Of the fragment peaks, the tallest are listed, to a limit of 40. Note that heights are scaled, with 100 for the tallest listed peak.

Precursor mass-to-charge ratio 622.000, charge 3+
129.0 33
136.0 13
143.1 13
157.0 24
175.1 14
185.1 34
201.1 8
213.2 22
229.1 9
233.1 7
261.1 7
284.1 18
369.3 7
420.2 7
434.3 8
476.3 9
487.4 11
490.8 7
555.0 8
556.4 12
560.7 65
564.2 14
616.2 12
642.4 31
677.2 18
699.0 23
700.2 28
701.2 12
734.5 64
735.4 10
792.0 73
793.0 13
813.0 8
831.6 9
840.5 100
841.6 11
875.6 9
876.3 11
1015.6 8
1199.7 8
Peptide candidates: unknown
Measured neutral mass: 1862.978 Da

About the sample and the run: Cleaved with trypsin. Run on Orbitrap Fusion, fragmented with HCD. The fragment scans are low resolution (about ±0.5 m/z).